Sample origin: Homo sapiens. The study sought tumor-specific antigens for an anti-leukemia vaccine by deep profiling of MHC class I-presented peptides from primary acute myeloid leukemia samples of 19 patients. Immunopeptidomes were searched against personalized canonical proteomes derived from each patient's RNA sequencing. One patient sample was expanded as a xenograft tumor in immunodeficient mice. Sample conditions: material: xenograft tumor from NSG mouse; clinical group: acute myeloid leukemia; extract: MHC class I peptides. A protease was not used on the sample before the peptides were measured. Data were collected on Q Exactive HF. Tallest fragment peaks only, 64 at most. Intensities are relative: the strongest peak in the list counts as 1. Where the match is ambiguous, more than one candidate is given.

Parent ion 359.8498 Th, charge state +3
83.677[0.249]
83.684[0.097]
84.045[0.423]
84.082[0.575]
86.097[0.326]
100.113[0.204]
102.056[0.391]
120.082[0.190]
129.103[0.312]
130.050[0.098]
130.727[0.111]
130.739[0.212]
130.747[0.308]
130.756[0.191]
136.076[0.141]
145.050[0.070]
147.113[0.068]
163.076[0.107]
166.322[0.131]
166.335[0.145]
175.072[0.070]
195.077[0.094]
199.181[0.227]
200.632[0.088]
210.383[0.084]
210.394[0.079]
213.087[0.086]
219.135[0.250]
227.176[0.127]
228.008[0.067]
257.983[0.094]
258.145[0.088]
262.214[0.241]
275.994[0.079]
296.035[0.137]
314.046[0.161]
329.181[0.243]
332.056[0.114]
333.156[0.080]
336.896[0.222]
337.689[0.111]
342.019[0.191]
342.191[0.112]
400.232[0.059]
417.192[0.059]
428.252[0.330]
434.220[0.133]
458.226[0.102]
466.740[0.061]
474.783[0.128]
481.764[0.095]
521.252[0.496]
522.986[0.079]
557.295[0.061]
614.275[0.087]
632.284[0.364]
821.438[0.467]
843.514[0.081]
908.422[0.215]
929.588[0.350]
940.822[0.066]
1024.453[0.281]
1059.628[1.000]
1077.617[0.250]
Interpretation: KEAVESQRM, probability 90%
Monoisotopic mass: 1076.5284 Da
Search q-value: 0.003
Source protein: Alpha-taxilin (TXLNA, P40222)
Protein positions: 364-372
Taxon: Homo sapiens
Observed mass: 1076.528 Da
Order taken from the database: K1-E2, Q7-M9
What each peak is:
83.677[0.249] (?)
83.684[0.097] (?)
84.045[0.423] (immonium E-H2O)
84.082[0.575] (immonium K-NH3)
86.097[0.326] (?)
100.113[0.204] (?)
102.056[0.391] (immonium E)
120.082[0.190] (?)
129.103[0.312] (?)
130.050[0.098] (?)
130.727[0.111] (?)
130.739[0.212] (?)
130.747[0.308] (?)
130.756[0.191] (?)
136.076[0.141] (?)
145.050[0.070] (?)
147.113[0.068] (?)
163.076[0.107] (?)
166.322[0.131] (?)
166.335[0.145] (?)
175.072[0.070] (?)
195.077[0.094] (?)
199.181[0.227] (?)
200.632[0.088] (?)
210.383[0.084] (?)
210.394[0.079] (?)
213.087[0.086] (?)
219.135[0.250] (?)
227.176[0.127] (?)
228.008[0.067] (?)
257.983[0.094] (?)
258.145[0.088] (b2)
262.214[0.241] (?)
275.994[0.079] (?)
296.035[0.137] (?)
314.046[0.161] (?)
329.181[0.243] (b3)
332.056[0.114] (?)
333.156[0.080] (?)
336.896[0.222] (?)
337.689[0.111] (?)
342.019[0.191] (?)
342.191[0.112] (?)
400.232[0.059] (?)
417.192[0.059] (y3-NH3)
428.252[0.330] (b4)
434.220[0.133] (y3)
458.226[0.102] (?)
466.740[0.061] (?)
474.783[0.128] (?)
481.764[0.095] (?)
521.252[0.496] (y4)
522.986[0.079] (?)
557.295[0.061] (b5)
614.275[0.087] (?)
632.284[0.364] (y5-H2O)
821.438[0.467] (?)
843.514[0.081] (?)
908.422[0.215] (?)
929.588[0.350] (?)
940.822[0.066] (?)
1024.453[0.281] (?)
1059.628[1.000] (?)
1077.617[0.250] (?)